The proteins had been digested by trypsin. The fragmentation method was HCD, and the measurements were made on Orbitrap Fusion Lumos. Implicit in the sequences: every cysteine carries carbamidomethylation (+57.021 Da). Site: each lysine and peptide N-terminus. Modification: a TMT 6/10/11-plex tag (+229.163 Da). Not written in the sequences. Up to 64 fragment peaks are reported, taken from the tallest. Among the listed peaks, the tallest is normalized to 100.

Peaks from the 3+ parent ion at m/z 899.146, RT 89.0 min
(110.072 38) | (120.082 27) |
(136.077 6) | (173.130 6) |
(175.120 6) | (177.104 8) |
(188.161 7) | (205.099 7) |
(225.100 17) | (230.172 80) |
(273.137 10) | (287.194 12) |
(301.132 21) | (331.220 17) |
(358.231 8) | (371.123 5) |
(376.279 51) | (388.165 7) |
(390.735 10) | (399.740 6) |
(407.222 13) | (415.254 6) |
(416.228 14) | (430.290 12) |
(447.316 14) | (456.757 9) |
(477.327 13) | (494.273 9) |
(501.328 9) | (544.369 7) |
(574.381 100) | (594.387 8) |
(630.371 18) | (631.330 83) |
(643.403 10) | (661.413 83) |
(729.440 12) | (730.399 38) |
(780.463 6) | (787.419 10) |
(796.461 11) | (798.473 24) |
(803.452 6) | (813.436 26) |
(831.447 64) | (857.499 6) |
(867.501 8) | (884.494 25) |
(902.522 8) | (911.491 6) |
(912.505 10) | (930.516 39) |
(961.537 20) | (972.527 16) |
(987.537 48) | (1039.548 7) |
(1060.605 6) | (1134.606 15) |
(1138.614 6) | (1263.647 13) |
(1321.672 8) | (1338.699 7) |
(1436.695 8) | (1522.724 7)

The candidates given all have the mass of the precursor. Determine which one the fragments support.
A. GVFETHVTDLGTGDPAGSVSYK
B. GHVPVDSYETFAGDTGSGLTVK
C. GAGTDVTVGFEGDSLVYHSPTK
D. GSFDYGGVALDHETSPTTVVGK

C
The number of matched b and y ions is 2 for A, 2 for B, 19 for C and 2 for D.

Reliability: 0.99
Interpreted peaks:
574.38 y3
661.41 y4
631.33 b5
230.17 intact tag
831.45 b7
376.28 y1
987.54 b9
930.52 b8
110.07 immonium H
730.40 b6
120.08 immonium F
813.44 b7-H2O
798.47 y5
301.13 int. YH
961.54 y6
225.10 int. HS
1134.61 b10
477.33 y2
1263.65 b11
287.19 b1
912.51 b8-H2O
390.74 y5-H2O^2
643.40 y4-H2O
273.14 int. YH-CO
177.10 int. GF-CO
902.52 a8
358.23 b2
1522.72 b14
205.10 int. GF
388.17 int. YHS
803.45 a7
136.08 immonium Y
780.46 y5-H2O
1060.61 y7
399.74 y5^2
415.25 b3